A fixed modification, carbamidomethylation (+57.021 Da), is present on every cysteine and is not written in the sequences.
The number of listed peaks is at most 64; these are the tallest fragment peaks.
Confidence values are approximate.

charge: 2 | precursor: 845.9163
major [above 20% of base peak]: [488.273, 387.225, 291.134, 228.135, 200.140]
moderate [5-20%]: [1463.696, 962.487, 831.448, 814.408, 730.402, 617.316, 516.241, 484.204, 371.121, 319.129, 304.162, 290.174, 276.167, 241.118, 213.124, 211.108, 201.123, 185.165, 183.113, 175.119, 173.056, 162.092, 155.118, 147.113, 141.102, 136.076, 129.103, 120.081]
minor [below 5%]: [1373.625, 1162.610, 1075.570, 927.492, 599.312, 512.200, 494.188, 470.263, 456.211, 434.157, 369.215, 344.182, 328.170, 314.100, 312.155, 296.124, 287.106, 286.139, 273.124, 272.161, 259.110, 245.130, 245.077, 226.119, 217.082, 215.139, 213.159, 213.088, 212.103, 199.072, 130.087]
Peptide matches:
1. NIGDESIMTIETPE[Methyl]K (prob. 90%)
Mods: methylation on E14
Formula: C71H119N17O28S
Precursor error: +2.9 ppm
Matched intensity: 63%
Bond coverage: 11 of 14
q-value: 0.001
From protein: Flagellin (TDE_1004, Q73NZ6)
Taxon: Treponema denticola
Neutral mass: 1689.818 Da
Marked peaks:
- y1+, 147.113
- y2+, 290.174
- y3+, 387.225
- y4+, 488.273
- y5+, 617.316
- y6+, 730.402
- y7+, 831.448
- y8+, 962.487
- y9+, 1075.570
- y10+, 1162.610
- y13+, 1463.696
- b2+, 228.135
- y1-H2O+, 129.103
- y1-NH3+, 130.087
- y2-H2O+, 272.161
- y3-H2O+, 369.215
- y4-H2O+, 470.263
- b2-NH3+, 211.108
- b5-NH3+, 512.200
- a2+, 200.140
- internal GD, 173.056
- internal SI-H2O, 183.113
- internal ES-H2O, 199.072
- internal SI, 201.123
- internal PE[Methyl]-CO, 213.124
- internal TI, 215.139
- internal ES, 217.082
- internal PE[Methyl], 241.118
- internal DE, 245.077
- internal IGD, 286.139
- internal TIE, 344.182

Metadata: The sample analysed here came from Treponema denticola ATCC 35405. Recorded for this sample: strain: ATCC 35405. The peptides result from digestion with trypsin. Acquisition details: instrument Q Exactive, fragmentation HCD.